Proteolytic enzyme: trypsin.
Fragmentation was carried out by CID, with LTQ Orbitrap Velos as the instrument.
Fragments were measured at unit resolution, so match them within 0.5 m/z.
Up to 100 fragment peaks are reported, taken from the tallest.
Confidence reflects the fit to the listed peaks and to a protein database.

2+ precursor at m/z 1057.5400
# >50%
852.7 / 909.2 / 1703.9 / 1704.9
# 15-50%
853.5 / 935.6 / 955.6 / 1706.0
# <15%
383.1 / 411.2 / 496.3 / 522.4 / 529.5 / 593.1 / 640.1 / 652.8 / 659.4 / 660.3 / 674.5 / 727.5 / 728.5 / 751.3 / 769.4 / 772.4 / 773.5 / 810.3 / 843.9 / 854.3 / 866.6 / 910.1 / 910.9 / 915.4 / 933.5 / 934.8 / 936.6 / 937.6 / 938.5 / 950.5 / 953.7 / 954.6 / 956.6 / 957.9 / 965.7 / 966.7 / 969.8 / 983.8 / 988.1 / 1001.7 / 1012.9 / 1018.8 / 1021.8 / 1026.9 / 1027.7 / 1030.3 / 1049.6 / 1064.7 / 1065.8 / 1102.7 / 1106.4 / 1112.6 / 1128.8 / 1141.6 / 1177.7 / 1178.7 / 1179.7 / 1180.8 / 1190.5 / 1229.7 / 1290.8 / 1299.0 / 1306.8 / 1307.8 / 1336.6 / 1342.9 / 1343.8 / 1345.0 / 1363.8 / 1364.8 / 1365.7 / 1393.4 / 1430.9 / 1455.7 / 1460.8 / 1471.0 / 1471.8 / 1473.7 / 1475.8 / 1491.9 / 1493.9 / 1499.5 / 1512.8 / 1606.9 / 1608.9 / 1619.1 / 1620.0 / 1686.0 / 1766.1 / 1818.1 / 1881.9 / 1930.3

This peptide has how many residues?
It has 18 residues.

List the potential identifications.
ALLLPDQGEIEYLYFDSK
Confidence in the match: 99%

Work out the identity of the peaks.
y4: 496.3
y5: 659.4
y6: 772.4
y7: 935.6
y8: 1064.7
y9: 1177.7
y10: 1306.8
y11: 1363.8
y12: 1491.9
y13: 1606.9
y14: 1703.9
y14(2+): 852.7
y15(2+): 909.2
b9: 937.6
b12: 1342.9
b14: 1619.1
b15: 1766.1
y14-H2O: 1686.0
y6 M+1: 773.5
y7 M+1: 936.6
b9 M+1: 938.5
y8 M+1: 1065.8
b12 M+1: 1343.8
y14 M+1: 1704.9

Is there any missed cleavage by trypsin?
No.

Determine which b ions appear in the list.
b9, b12, b14 and b15.

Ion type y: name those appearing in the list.
y4, y5, y6, y7, y8, y9, y10, y11, y12, y13, y14 and y15.

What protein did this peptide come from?
Energy-coupling factor transporter ATP-binding protein EcfA2 (ecfA2, Q601T6, Mesomycoplasma hyopneumoniae), residues 55 to 72.